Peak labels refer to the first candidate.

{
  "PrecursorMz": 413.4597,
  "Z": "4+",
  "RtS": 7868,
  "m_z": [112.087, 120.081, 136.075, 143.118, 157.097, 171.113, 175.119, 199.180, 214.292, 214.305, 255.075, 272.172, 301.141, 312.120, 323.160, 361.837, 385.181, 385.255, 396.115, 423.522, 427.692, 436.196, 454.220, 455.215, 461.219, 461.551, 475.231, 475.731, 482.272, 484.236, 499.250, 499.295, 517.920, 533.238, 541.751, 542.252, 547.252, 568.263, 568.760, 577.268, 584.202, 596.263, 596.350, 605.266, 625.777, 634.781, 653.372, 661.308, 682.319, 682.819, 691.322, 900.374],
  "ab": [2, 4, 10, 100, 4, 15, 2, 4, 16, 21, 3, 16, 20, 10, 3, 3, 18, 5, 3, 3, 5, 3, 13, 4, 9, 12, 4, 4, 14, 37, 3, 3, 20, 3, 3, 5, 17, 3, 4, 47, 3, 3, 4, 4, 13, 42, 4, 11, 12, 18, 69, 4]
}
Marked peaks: no assignments
Putative peptide: no peptide assigned
Observed mass: 1649.810 Da

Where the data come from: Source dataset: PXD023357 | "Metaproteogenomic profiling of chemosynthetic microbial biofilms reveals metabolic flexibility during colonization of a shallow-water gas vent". Sample details: organism: microbial mat metagenome (Epsilon- and Gammaproteobacteria); material: filamentous microbial biofilm; setting: shallow-water marine gas vent, about 3 m depth; extract: total protein, Laemmli buffer and urea, in-gel trypsin digest; method: label-free nanoLC-MS/MS, C18, Q Exactive HF, data-dependent acquisition. Protein digestion was performed with trypsin.